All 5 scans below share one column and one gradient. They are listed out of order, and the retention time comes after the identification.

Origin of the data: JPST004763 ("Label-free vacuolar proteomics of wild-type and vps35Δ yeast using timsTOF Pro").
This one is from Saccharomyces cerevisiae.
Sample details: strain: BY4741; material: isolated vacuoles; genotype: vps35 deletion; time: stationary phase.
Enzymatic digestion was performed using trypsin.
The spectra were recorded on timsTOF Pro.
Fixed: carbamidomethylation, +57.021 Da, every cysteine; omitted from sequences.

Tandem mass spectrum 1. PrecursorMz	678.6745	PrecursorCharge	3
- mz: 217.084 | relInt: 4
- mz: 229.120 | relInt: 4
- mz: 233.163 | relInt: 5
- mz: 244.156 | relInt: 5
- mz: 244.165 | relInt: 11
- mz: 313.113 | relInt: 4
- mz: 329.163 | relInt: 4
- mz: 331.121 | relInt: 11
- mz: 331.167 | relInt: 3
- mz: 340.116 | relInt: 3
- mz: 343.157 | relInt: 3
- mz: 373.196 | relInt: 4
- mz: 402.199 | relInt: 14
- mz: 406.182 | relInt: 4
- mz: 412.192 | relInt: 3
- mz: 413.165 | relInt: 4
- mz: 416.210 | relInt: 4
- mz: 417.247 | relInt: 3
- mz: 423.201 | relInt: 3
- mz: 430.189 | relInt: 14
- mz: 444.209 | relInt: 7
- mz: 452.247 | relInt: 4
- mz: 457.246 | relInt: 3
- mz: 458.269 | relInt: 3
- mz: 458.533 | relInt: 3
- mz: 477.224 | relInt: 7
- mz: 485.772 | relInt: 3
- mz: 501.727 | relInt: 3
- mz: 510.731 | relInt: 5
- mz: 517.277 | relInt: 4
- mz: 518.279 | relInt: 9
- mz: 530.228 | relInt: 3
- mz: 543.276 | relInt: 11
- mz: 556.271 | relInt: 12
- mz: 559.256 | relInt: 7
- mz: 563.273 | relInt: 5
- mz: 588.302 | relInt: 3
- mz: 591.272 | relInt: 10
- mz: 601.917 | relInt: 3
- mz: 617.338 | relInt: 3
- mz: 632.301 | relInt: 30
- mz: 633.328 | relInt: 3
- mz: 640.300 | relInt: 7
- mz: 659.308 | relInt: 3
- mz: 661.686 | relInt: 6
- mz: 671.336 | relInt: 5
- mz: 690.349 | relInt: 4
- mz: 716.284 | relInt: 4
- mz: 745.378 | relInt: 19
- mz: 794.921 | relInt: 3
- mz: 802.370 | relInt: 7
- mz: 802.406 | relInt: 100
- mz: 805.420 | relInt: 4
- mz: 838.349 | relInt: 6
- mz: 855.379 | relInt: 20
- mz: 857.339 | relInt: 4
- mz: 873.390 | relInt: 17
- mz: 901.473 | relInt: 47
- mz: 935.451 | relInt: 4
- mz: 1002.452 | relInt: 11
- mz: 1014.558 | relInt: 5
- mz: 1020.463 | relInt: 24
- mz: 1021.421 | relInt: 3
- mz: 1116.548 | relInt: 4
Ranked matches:
1. TDNVINDTFLVGLDSWPK [99%]
Annotation:
- mz: 217.084 | relInt: 4 | label: b2
- mz: 229.120 | relInt: 4 | label: ?
- mz: 233.163 | relInt: 5 | label: ?
- mz: 244.156 | relInt: 5 | label: ?
- mz: 244.165 | relInt: 11 | label: y2
- mz: 313.113 | relInt: 4 | label: b3-H2O
- mz: 329.163 | relInt: 4 | label: ?
- mz: 331.121 | relInt: 11 | label: b3
- mz: 331.167 | relInt: 3 | label: ?
- mz: 340.116 | relInt: 3 | label: ?
- mz: 343.157 | relInt: 3 | label: internal IND
- mz: 373.196 | relInt: 4 | label: y6++
- mz: 402.199 | relInt: 14 | label: a4
- mz: 406.182 | relInt: 4 | label: ?
- mz: 412.192 | relInt: 3 | label: ?
- mz: 413.165 | relInt: 4 | label: b4-NH3
- mz: 416.210 | relInt: 4 | label: ?
- mz: 417.247 | relInt: 3 | label: internal FLVG
- mz: 423.201 | relInt: 3 | label: ?
- mz: 430.189 | relInt: 14 | label: b4
- mz: 444.209 | relInt: 7 | label: internal INDT
- mz: 452.247 | relInt: 4 | label: ?
- mz: 457.246 | relInt: 3 | label: ?
- mz: 458.269 | relInt: 3 | label: ?
- mz: 458.533 | relInt: 3 | label: ?
- mz: 477.224 | relInt: 7 | label: ?
- mz: 485.772 | relInt: 3 | label: ?
- mz: 501.727 | relInt: 3 | label: ?
- mz: 510.731 | relInt: 5 | label: ?
- mz: 517.277 | relInt: 4 | label: y4
- mz: 518.279 | relInt: 9 | label: ?
- mz: 530.228 | relInt: 3 | label: ?
- mz: 543.276 | relInt: 11 | label: b5
- mz: 556.271 | relInt: 12 | label: ?
- mz: 559.256 | relInt: 7 | label: ?
- mz: 563.273 | relInt: 5 | label: ?
- mz: 588.302 | relInt: 3 | label: ?
- mz: 591.272 | relInt: 10 | label: ?
- mz: 601.917 | relInt: 3 | label: ?
- mz: 617.338 | relInt: 3 | label: ?
- mz: 632.301 | relInt: 30 | label: y5
- mz: 633.328 | relInt: 3 | label: ?
- mz: 640.300 | relInt: 7 | label: b6-NH3
- mz: 659.308 | relInt: 3 | label: ?
- mz: 661.686 | relInt: 6 | label: ?
- mz: 671.336 | relInt: 5 | label: ?
- mz: 690.349 | relInt: 4 | label: ?
- mz: 716.284 | relInt: 4 | label: ?
- mz: 745.378 | relInt: 19 | label: y6
- mz: 794.921 | relInt: 3 | label: ?
- mz: 802.370 | relInt: 7 | label: ?
- mz: 802.406 | relInt: 100 | label: y7
- mz: 805.420 | relInt: 4 | label: ?
- mz: 838.349 | relInt: 6 | label: ?
- mz: 855.379 | relInt: 20 | label: b8-H2O
- mz: 857.339 | relInt: 4 | label: ?
- mz: 873.390 | relInt: 17 | label: b8
- mz: 901.473 | relInt: 47 | label: y8
- mz: 935.451 | relInt: 4 | label: ?
- mz: 1002.452 | relInt: 11 | label: b9-H2O
- mz: 1014.558 | relInt: 5 | label: y9
- mz: 1020.463 | relInt: 24 | label: b9
- mz: 1021.421 | relInt: 3 | label: ?
- mz: 1116.548 | relInt: 4 | label: ?
RT: 25.8 min

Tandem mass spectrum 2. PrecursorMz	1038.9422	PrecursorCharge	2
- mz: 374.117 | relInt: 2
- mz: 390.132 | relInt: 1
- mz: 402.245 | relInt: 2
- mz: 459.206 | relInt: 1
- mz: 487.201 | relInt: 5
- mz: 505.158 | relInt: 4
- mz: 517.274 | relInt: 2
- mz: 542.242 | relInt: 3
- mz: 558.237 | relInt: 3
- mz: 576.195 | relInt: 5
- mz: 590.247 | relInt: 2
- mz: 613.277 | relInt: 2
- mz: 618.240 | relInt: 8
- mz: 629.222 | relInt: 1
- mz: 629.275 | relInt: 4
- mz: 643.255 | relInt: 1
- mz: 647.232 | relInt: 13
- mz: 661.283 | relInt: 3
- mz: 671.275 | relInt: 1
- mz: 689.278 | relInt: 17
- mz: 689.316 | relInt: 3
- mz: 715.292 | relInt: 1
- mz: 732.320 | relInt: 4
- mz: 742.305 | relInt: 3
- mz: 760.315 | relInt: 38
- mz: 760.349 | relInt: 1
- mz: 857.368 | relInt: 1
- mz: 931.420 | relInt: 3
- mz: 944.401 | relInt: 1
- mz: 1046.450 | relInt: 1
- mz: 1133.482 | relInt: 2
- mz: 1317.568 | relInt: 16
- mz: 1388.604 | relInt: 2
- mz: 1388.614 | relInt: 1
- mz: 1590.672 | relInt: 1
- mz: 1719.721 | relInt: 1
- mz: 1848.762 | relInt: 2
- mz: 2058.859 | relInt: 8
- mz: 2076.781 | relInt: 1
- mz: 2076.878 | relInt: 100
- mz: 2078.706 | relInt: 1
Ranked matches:
1. IDEEMAAPSSDGNAGDDNLR [99%]
Annotation:
- mz: 374.117 | relInt: 2 | label: internal DEE
- mz: 390.132 | relInt: 1 | label: internal EEM
- mz: 402.245 | relInt: 2 | label: y3
- mz: 459.206 | relInt: 1 | label: a4
- mz: 487.201 | relInt: 5 | label: b4
- mz: 505.158 | relInt: 4 | label: internal DEEM
- mz: 517.274 | relInt: 2 | label: y4
- mz: 542.242 | relInt: 3 | label: ?
- mz: 558.237 | relInt: 3 | label: y11-H2O++
- mz: 576.195 | relInt: 5 | label: ?
- mz: 590.247 | relInt: 2 | label: a5
- mz: 613.277 | relInt: 2 | label: ?
- mz: 618.240 | relInt: 8 | label: b5
- mz: 629.222 | relInt: 1 | label: ?
- mz: 629.275 | relInt: 4 | label: ?
- mz: 643.255 | relInt: 1 | label: ?
- mz: 647.232 | relInt: 13 | label: ?
- mz: 661.283 | relInt: 3 | label: a6
- mz: 671.275 | relInt: 1 | label: b6-H2O
- mz: 689.278 | relInt: 17 | label: b6
- mz: 689.316 | relInt: 3 | label: y6
- mz: 715.292 | relInt: 1 | label: ?
- mz: 732.320 | relInt: 4 | label: a7
- mz: 742.305 | relInt: 3 | label: b7-H2O
- mz: 760.315 | relInt: 38 | label: b7
- mz: 760.349 | relInt: 1 | label: y7
- mz: 857.368 | relInt: 1 | label: b8
- mz: 931.420 | relInt: 3 | label: y9
- mz: 944.401 | relInt: 1 | label: b9
- mz: 1046.450 | relInt: 1 | label: y10
- mz: 1133.482 | relInt: 2 | label: y11
- mz: 1317.568 | relInt: 16 | label: y13
- mz: 1388.604 | relInt: 2 | label: y14
- mz: 1388.614 | relInt: 1 | label: ?
- mz: 1590.672 | relInt: 1 | label: y16
- mz: 1719.721 | relInt: 1 | label: y17
- mz: 1848.762 | relInt: 2 | label: y18
- mz: 2058.859 | relInt: 8 | label: ?
- mz: 2076.781 | relInt: 1 | label: ?
- mz: 2076.878 | relInt: 100 | label: precursor
- mz: 2078.706 | relInt: 1 | label: ?
RT: 11.7 min

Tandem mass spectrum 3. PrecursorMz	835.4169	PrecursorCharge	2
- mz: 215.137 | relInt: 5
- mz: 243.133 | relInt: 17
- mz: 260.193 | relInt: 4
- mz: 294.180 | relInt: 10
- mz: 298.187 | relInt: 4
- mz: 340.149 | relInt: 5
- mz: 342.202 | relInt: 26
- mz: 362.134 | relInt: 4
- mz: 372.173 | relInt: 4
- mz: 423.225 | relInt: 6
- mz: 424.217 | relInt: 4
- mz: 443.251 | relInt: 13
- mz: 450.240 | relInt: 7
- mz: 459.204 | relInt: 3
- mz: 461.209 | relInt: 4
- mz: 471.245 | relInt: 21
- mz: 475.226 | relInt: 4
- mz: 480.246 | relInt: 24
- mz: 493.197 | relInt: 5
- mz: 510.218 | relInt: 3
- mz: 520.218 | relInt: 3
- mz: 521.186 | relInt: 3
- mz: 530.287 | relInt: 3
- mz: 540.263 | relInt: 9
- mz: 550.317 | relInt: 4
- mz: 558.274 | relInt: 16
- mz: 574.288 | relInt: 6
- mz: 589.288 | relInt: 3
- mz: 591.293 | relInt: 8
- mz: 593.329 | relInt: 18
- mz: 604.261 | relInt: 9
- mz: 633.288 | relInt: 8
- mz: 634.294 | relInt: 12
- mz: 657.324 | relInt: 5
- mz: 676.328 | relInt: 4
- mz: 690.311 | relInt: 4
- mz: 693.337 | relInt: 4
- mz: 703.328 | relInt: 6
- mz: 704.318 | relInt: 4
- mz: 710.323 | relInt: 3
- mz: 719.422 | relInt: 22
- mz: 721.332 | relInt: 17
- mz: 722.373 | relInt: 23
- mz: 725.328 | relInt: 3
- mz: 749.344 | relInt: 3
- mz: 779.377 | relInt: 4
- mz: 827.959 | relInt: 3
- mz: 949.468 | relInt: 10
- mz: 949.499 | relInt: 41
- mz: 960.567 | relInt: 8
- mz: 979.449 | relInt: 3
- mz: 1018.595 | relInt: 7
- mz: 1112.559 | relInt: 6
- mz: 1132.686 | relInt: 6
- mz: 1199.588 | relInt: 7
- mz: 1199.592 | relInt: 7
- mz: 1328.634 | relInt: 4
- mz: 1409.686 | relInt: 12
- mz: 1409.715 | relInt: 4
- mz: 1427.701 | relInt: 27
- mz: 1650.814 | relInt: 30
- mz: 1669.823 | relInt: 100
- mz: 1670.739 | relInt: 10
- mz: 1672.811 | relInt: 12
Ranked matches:
1. LEVESYLNELGEFK [99%]
Annotation:
- mz: 215.137 | relInt: 5 | label: a2
- mz: 243.133 | relInt: 17 | label: b2
- mz: 260.193 | relInt: 4 | label: ?
- mz: 294.180 | relInt: 10 | label: y2
- mz: 298.187 | relInt: 4 | label: ?
- mz: 340.149 | relInt: 5 | label: ?
- mz: 342.202 | relInt: 26 | label: b3
- mz: 362.134 | relInt: 4 | label: ?
- mz: 372.173 | relInt: 4 | label: ?
- mz: 423.225 | relInt: 6 | label: y3
- mz: 424.217 | relInt: 4 | label: ?
- mz: 443.251 | relInt: 13 | label: a4
- mz: 450.240 | relInt: 7 | label: ?
- mz: 459.204 | relInt: 3 | label: ?
- mz: 461.209 | relInt: 4 | label: ?
- mz: 471.245 | relInt: 21 | label: b4
- mz: 475.226 | relInt: 4 | label: ?
- mz: 480.246 | relInt: 24 | label: y4
- mz: 493.197 | relInt: 5 | label: ?
- mz: 510.218 | relInt: 3 | label: ?
- mz: 520.218 | relInt: 3 | label: ?
- mz: 521.186 | relInt: 3 | label: ?
- mz: 530.287 | relInt: 3 | label: ?
- mz: 540.263 | relInt: 9 | label: b5-H2O
- mz: 550.317 | relInt: 4 | label: ?
- mz: 558.274 | relInt: 16 | label: b5
- mz: 574.288 | relInt: 6 | label: ?
- mz: 589.288 | relInt: 3 | label: ?
- mz: 591.293 | relInt: 8 | label: y10-H2O++
- mz: 593.329 | relInt: 18 | label: y5
- mz: 604.261 | relInt: 9 | label: ?
- mz: 633.288 | relInt: 8 | label: ?
- mz: 634.294 | relInt: 12 | label: ?
- mz: 657.324 | relInt: 5 | label: ?
- mz: 676.328 | relInt: 4 | label: ?
- mz: 690.311 | relInt: 4 | label: ?
- mz: 693.337 | relInt: 4 | label: ?
- mz: 703.328 | relInt: 6 | label: b6-H2O
- mz: 704.318 | relInt: 4 | label: ?
- mz: 710.323 | relInt: 3 | label: ?
- mz: 719.422 | relInt: 22 | label: ?
- mz: 721.332 | relInt: 17 | label: b6
- mz: 722.373 | relInt: 23 | label: y6
- mz: 725.328 | relInt: 3 | label: ?
- mz: 749.344 | relInt: 3 | label: ?
- mz: 779.377 | relInt: 4 | label: ?
- mz: 827.959 | relInt: 3 | label: ?
- mz: 949.468 | relInt: 10 | label: ?
- mz: 949.499 | relInt: 41 | label: y8
- mz: 960.567 | relInt: 8 | label: ?
- mz: 979.449 | relInt: 3 | label: ?
- mz: 1018.595 | relInt: 7 | label: ?
- mz: 1112.559 | relInt: 6 | label: y9
- mz: 1132.686 | relInt: 6 | label: ?
- mz: 1199.588 | relInt: 7 | label: ?
- mz: 1199.592 | relInt: 7 | label: y10
- mz: 1328.634 | relInt: 4 | label: y11
- mz: 1409.686 | relInt: 12 | label: y12-H2O
- mz: 1409.715 | relInt: 4 | label: ?
- mz: 1427.701 | relInt: 27 | label: y12
- mz: 1650.814 | relInt: 30 | label: ?
- mz: 1669.823 | relInt: 100 | label: precursor
- mz: 1670.739 | relInt: 10 | label: ?
- mz: 1672.811 | relInt: 12 | label: ?
RT: 22.8 min

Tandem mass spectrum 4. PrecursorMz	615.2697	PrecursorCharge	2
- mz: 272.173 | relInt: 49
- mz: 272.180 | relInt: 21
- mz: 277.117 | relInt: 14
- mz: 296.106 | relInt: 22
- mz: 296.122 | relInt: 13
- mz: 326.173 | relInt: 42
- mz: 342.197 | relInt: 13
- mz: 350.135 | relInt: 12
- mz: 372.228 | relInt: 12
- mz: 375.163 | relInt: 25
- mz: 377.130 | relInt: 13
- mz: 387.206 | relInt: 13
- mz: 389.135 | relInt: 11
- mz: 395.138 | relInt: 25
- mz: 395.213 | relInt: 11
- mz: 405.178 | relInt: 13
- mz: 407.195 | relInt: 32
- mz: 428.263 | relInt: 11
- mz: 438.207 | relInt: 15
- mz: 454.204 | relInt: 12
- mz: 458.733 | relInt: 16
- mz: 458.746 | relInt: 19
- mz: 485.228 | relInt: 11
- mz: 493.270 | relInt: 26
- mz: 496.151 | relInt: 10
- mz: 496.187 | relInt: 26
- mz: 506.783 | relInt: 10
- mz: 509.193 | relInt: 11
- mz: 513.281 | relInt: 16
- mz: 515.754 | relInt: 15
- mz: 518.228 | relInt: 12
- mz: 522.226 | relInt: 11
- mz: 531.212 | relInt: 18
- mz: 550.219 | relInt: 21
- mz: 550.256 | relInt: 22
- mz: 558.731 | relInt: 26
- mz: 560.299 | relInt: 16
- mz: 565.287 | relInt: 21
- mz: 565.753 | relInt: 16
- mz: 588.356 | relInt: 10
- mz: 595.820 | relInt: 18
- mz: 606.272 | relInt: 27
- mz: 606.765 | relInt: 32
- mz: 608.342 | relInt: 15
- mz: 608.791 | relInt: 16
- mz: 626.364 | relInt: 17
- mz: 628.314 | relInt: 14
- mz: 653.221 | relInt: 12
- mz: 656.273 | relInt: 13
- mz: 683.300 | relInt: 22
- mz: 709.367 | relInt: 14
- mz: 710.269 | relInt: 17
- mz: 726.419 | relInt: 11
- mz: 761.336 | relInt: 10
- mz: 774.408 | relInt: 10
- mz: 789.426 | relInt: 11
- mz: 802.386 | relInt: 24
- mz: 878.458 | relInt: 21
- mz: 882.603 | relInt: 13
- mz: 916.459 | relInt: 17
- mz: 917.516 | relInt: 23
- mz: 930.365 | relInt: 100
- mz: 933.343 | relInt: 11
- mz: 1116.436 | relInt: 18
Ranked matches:
1. IWSCFEMEK [99%]
Annotation:
- mz: 272.173 | relInt: 49 | label: a2
- mz: 272.180 | relInt: 21 | label: ?
- mz: 277.117 | relInt: 14 | label: ?
- mz: 296.106 | relInt: 22 | label: ?
- mz: 296.122 | relInt: 13 | label: ?
- mz: 326.173 | relInt: 42 | label: ?
- mz: 342.197 | relInt: 13 | label: ?
- mz: 350.135 | relInt: 12 | label: ?
- mz: 372.228 | relInt: 12 | label: ?
- mz: 375.163 | relInt: 25 | label: ?
- mz: 377.130 | relInt: 13 | label: ?
- mz: 387.206 | relInt: 13 | label: b3
- mz: 389.135 | relInt: 11 | label: ?
- mz: 395.138 | relInt: 25 | label: internal SCF
- mz: 395.213 | relInt: 11 | label: ?
- mz: 405.178 | relInt: 13 | label: ?
- mz: 407.195 | relInt: 32 | label: y3
- mz: 428.263 | relInt: 11 | label: ?
- mz: 438.207 | relInt: 15 | label: ?
- mz: 454.204 | relInt: 12 | label: ?
- mz: 458.733 | relInt: 16 | label: ?
- mz: 458.746 | relInt: 19 | label: ?
- mz: 485.228 | relInt: 11 | label: ?
- mz: 493.270 | relInt: 26 | label: ?
- mz: 496.151 | relInt: 10 | label: ?
- mz: 496.187 | relInt: 26 | label: ?
- mz: 506.783 | relInt: 10 | label: ?
- mz: 509.193 | relInt: 11 | label: ?
- mz: 513.281 | relInt: 16 | label: ?
- mz: 515.754 | relInt: 15 | label: ?
- mz: 518.228 | relInt: 12 | label: y4-H2O
- mz: 522.226 | relInt: 11 | label: ?
- mz: 531.212 | relInt: 18 | label: ?
- mz: 550.219 | relInt: 21 | label: y8-NH3++
- mz: 550.256 | relInt: 22 | label: ?
- mz: 558.731 | relInt: 26 | label: y8++
- mz: 560.299 | relInt: 16 | label: ?
- mz: 565.287 | relInt: 21 | label: ?
- mz: 565.753 | relInt: 16 | label: ?
- mz: 588.356 | relInt: 10 | label: ?
- mz: 595.820 | relInt: 18 | label: ?
- mz: 606.272 | relInt: 27 | label: precursor-H2O++
- mz: 606.765 | relInt: 32 | label: precursor-NH3++
- mz: 608.342 | relInt: 15 | label: ?
- mz: 608.791 | relInt: 16 | label: ?
- mz: 626.364 | relInt: 17 | label: ?
- mz: 628.314 | relInt: 14 | label: ?
- mz: 653.221 | relInt: 12 | label: ?
- mz: 656.273 | relInt: 13 | label: ?
- mz: 683.300 | relInt: 22 | label: y5
- mz: 709.367 | relInt: 14 | label: ?
- mz: 710.269 | relInt: 17 | label: ?
- mz: 726.419 | relInt: 11 | label: ?
- mz: 761.336 | relInt: 10 | label: ?
- mz: 774.408 | relInt: 10 | label: ?
- mz: 789.426 | relInt: 11 | label: ?
- mz: 802.386 | relInt: 24 | label: ?
- mz: 878.458 | relInt: 21 | label: ?
- mz: 882.603 | relInt: 13 | label: ?
- mz: 916.459 | relInt: 17 | label: ?
- mz: 917.516 | relInt: 23 | label: ?
- mz: 930.365 | relInt: 100 | label: y7
- mz: 933.343 | relInt: 11 | label: ?
- mz: 1116.436 | relInt: 18 | label: y8
RT: 16.9 min

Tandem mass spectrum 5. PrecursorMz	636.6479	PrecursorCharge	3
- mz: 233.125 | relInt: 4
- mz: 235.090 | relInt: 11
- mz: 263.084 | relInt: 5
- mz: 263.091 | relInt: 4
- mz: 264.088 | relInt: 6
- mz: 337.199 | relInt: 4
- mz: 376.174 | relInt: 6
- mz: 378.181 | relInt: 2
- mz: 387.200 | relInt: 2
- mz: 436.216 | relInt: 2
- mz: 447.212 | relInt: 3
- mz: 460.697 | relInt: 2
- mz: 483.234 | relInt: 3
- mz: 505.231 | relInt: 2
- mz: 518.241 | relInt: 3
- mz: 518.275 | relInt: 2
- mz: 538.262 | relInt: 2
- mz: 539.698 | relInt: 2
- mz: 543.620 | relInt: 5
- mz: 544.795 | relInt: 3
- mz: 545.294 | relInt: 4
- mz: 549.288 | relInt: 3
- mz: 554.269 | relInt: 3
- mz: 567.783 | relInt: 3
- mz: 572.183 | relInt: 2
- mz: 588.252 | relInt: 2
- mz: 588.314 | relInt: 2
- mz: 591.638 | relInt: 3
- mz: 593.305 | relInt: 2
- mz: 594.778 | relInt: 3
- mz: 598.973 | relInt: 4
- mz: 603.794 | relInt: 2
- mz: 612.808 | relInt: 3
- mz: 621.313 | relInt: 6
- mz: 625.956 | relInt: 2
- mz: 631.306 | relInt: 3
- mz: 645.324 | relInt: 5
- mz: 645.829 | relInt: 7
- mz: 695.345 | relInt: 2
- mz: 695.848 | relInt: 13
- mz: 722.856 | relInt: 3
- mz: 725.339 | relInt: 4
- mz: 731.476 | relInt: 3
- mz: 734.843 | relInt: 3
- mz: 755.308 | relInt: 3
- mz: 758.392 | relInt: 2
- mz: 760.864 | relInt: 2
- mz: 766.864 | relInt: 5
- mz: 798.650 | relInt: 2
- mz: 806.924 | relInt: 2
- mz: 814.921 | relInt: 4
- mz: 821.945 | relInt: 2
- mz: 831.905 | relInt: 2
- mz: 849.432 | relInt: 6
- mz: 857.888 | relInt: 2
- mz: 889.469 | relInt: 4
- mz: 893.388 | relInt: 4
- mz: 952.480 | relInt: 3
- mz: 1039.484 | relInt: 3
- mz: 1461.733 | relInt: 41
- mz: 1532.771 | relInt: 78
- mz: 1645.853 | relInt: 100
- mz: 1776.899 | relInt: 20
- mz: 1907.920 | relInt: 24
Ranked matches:
1. MMIAATNSHDSIVNIYK [99%]
Annotation:
- mz: 233.125 | relInt: 4 | label: ?
- mz: 235.090 | relInt: 11 | label: a2
- mz: 263.084 | relInt: 5 | label: ?
- mz: 263.091 | relInt: 4 | label: b2
- mz: 264.088 | relInt: 6 | label: ?
- mz: 337.199 | relInt: 4 | label: ?
- mz: 376.174 | relInt: 6 | label: b3
- mz: 378.181 | relInt: 2 | label: ?
- mz: 387.200 | relInt: 2 | label: ?
- mz: 436.216 | relInt: 2 | label: ?
- mz: 447.212 | relInt: 3 | label: b4
- mz: 460.697 | relInt: 2 | label: ?
- mz: 483.234 | relInt: 3 | label: ?
- mz: 505.231 | relInt: 2 | label: ?
- mz: 518.241 | relInt: 3 | label: b5
- mz: 518.275 | relInt: 2 | label: ?
- mz: 538.262 | relInt: 2 | label: ?
- mz: 539.698 | relInt: 2 | label: ?
- mz: 543.620 | relInt: 5 | label: ?
- mz: 544.795 | relInt: 3 | label: y9++
- mz: 545.294 | relInt: 4 | label: y9++ 13C
- mz: 549.288 | relInt: 3 | label: y15+++
- mz: 554.269 | relInt: 3 | label: ?
- mz: 567.783 | relInt: 3 | label: ?
- mz: 572.183 | relInt: 2 | label: ?
- mz: 588.252 | relInt: 2 | label: ?
- mz: 588.314 | relInt: 2 | label: y10++
- mz: 591.638 | relInt: 3 | label: ?
- mz: 593.305 | relInt: 2 | label: ?
- mz: 594.778 | relInt: 3 | label: ?
- mz: 598.973 | relInt: 4 | label: ?
- mz: 603.794 | relInt: 2 | label: ?
- mz: 612.808 | relInt: 3 | label: ?
- mz: 621.313 | relInt: 6 | label: ?
- mz: 625.956 | relInt: 2 | label: ?
- mz: 631.306 | relInt: 3 | label: ?
- mz: 645.324 | relInt: 5 | label: y11++
- mz: 645.829 | relInt: 7 | label: y11++ 13C
- mz: 695.345 | relInt: 2 | label: ?
- mz: 695.848 | relInt: 13 | label: y12++
- mz: 722.856 | relInt: 3 | label: y13-NH3++
- mz: 725.339 | relInt: 4 | label: ?
- mz: 731.476 | relInt: 3 | label: ?
- mz: 734.843 | relInt: 3 | label: b14-NH3++
- mz: 755.308 | relInt: 3 | label: ?
- mz: 758.392 | relInt: 2 | label: ?
- mz: 760.864 | relInt: 2 | label: ?
- mz: 766.864 | relInt: 5 | label: ?
- mz: 798.650 | relInt: 2 | label: ?
- mz: 806.924 | relInt: 2 | label: ?
- mz: 814.921 | relInt: 4 | label: y15-NH3++
- mz: 821.945 | relInt: 2 | label: ?
- mz: 831.905 | relInt: 2 | label: ?
- mz: 849.432 | relInt: 6 | label: ?
- mz: 857.888 | relInt: 2 | label: ?
- mz: 889.469 | relInt: 4 | label: ?
- mz: 893.388 | relInt: 4 | label: ?
- mz: 952.480 | relInt: 3 | label: ?
- mz: 1039.484 | relInt: 3 | label: ?
- mz: 1461.733 | relInt: 41 | label: y13
- mz: 1532.771 | relInt: 78 | label: y14
- mz: 1645.853 | relInt: 100 | label: y15
- mz: 1776.899 | relInt: 20 | label: y16
- mz: 1907.920 | relInt: 24 | label: ?
RT: 16.5 min